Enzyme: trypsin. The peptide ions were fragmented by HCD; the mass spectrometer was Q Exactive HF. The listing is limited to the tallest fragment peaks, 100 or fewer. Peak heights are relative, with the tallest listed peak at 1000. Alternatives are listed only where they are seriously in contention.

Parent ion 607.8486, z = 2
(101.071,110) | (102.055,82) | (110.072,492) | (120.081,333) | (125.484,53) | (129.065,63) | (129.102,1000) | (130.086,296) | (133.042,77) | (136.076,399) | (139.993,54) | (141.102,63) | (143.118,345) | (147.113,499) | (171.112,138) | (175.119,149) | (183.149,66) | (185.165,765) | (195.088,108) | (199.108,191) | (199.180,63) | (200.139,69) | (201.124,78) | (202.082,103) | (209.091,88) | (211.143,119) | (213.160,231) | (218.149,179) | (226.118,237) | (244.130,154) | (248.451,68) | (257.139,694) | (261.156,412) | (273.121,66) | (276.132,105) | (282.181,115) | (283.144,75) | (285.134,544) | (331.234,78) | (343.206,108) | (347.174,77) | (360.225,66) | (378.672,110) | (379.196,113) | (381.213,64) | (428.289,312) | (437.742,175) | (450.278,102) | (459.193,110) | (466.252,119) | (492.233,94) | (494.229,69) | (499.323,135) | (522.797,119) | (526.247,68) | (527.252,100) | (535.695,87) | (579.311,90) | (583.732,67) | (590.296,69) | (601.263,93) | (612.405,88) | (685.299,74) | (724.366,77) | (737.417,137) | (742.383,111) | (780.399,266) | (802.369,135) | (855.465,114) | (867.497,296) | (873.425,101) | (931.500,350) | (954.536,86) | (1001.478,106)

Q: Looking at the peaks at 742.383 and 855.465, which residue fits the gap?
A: Difference 113.082, in line with leucine or isoleucine (L/I) (residue mass 113.084).

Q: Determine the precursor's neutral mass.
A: That works out to 1213.683 Da: (m/z − 1.00728) × 2.

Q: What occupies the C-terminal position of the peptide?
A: That is lysine (K).

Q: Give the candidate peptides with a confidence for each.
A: GIIGHYTLVNK
Estimated confidence: confident

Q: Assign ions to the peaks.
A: y(1) 147.113, y(2) 261.156, y(3) 360.225, y(6) 737.417, y(7)²⁺ 437.742, y(8) 931.500, y(8)²⁺ 466.252, y(9)²⁺ 522.797, b(2) 171.112, b(7) 742.383, b(8) 855.465, b(9) 954.536, y(1)-H2O 129.102, y(1)-NH3 130.086, y(2)-NH3 244.130, b(7)-H2O 724.366, a(2) 143.118, immonium H 110.072, immonium Y 136.076

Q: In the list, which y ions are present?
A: y1, y2, y3, y6, y7, y8 and y9.

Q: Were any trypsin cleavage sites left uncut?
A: There are none.

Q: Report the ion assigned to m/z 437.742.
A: For m/z 437.742, the assignment is y(7)²⁺: the last 7 residues (HYTLVNK), charge 2+.

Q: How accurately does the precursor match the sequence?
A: The theoretical m/z is 607.8482, which gives an error of +0.6 ppm.